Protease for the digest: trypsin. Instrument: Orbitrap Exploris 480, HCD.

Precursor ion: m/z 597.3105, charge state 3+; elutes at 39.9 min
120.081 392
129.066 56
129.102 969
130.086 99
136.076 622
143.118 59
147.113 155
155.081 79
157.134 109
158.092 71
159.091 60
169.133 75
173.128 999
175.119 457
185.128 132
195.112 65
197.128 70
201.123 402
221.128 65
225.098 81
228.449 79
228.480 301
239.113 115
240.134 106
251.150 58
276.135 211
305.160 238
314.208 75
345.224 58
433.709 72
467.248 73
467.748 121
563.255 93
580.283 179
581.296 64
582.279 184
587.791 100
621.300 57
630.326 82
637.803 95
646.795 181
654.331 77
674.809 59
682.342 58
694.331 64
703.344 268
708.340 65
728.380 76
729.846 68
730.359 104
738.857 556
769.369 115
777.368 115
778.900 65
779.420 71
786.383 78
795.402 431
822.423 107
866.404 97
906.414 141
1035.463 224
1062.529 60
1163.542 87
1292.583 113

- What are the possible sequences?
  SLLALEKEEEEERSK (very high, 99%)

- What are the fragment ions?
  147.113 y1 +K, 777.368 y6, 906.414 y7 +E, 1035.463 y8 +E, 1163.542 y9 +K, 582.279 y9++, 1292.583 y10 +E, 646.795 y10++, 703.344 y11++ +L, 738.857 y12++ +A, 795.402 y13++ +L, 201.123 b2 +SL, 314.208 b3 +L, 778.900 b13++, 822.423 b14++ +S, 129.102 y1-H2O, 130.086 y1-NH3, 630.326 y5-H2O, 637.803 y10-H2O++, 694.331 y11-H2O++, 729.846 y12-H2O++, 730.359 y12-NH3++, 173.128 a2, 157.134 int. LA-CO, 185.128 int. LA